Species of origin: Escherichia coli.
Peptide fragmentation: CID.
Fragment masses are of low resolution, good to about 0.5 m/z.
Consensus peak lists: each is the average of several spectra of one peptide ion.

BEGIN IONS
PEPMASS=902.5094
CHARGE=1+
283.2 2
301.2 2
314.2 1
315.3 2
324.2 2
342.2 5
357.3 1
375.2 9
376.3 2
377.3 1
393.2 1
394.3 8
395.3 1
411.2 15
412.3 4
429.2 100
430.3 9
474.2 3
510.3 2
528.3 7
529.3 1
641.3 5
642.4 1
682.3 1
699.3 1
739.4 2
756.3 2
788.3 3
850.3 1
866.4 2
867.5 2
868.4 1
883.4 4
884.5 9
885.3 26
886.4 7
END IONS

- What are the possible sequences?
  NFLVPQGK - 0.99

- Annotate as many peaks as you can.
  b3: 375.2
b3 isotope: 376.3
y4-H2O: 411.2
y4-H2O isotope: 412.3
y4: 429.2
y4 isotope: 430.3
b4: 474.2
y5: 528.3
y5 isotope: 529.3
y6: 641.3
y6 isotope: 642.4
precursor-H2O: 884.5

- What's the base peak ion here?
  The ion y4 accounts for m/z 429.2: the last 4 residues (PQGK), charge 1+.

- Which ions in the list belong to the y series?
  y4, y5 and y6.

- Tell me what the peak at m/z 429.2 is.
  m/z 429.2 is due to y4, that is, the last 4 residues (PQGK), charge 1+.